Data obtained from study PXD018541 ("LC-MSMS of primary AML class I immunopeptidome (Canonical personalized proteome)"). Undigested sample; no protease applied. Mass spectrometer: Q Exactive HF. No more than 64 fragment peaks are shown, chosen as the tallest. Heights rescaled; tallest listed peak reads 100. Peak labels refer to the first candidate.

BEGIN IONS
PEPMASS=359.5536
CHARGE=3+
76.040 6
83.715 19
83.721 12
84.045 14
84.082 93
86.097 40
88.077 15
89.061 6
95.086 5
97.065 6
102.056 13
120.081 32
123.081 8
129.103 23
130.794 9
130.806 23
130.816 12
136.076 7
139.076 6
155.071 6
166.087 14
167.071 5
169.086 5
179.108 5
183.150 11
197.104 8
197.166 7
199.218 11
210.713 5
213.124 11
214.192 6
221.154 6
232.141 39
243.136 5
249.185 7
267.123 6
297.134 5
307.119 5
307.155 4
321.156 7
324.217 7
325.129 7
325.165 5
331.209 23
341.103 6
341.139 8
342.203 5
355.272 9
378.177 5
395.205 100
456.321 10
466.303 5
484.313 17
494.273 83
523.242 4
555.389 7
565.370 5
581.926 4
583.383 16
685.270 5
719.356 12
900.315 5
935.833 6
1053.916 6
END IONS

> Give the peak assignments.
y3 +GRY at 395.205, y4 +V at 494.273, b3 +KIL at 355.272, b4 +E at 484.313, b5 +V at 583.383, y2-NH3 at 321.156, y3-NH3 at 378.177, b4-H2O at 466.303, b5-H2O at 565.370, a2 at 214.192, a4 at 456.321, a5 at 555.389, internal LEV at 342.203, E-H2O immonium at 84.045, K-NH3 immonium at 84.082, L/I immonium at 86.097, E immonium at 102.056, Y immonium at 136.076

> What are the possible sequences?
KILEVVGRY
Estimated probability: 99%

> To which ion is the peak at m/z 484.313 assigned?
That's b4 at m/z 484.313, in other words the first 4 residues (KILE), charge 1+.

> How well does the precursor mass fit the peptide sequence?
The calculated value is m/z 359.5536, and the resulting error is 0.0 ppm.